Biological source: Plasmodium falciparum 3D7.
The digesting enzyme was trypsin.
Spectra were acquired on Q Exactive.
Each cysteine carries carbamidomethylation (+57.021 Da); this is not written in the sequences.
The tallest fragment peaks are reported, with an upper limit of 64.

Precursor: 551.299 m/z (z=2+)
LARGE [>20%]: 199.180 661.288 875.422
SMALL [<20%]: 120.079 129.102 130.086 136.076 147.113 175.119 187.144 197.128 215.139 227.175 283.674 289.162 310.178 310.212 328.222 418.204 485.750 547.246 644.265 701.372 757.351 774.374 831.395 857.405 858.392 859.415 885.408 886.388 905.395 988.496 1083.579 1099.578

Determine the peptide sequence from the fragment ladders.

The precursor, m/z 551.299 with charge state 2+, has neutral mass 1100.583 Da.

With water plus a proton (19.018) as the starting point, the y ladder from the C-terminus reads:
y1 175.119: +156.101 = R
y2 289.162: +114.043 = N
y3 418.204: +129.042 = E
y4 547.246: +129.042 = E
y5 661.288: +114.042 = N
y6 774.374: +113.086 = L/I
y7 875.422: +101.048 = T
y8 988.496: +113.074 = L/I
From the last y ion up to MH+: 113.09 = L/I

b series, read from the N-terminus, beginning at a proton (1.007):
b2 227.175: +226.168 = a gap consistent with L/I + L/I
b3 328.222: +101.047 = T

The matching peptide is IITINEENR; 1100.583 Da is its calculated mass. These steps cannot tell L from I.

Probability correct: 0.99
Interpreted peaks: 175.119 y_1 +R, 289.162 y_2 +N, 418.204 y_3 +E, 547.246 y_4 +E, 661.288 y_5 +N, 774.374 y_6 +I, 875.422 y_7 +T, 988.496 y_8 +I, 227.175 b_2 +II, 328.222 b_3 +T, 644.265 y_5-NH3, 757.351 y_6-NH3, 857.405 y_7-H2O, 858.392 y_7-NH3, 485.750 y_8-H2O^2, 310.212 b_3-H2O, 199.180 a_2, 187.144 internal IT-CO, 197.128 internal IT-H2O, 215.139 internal IT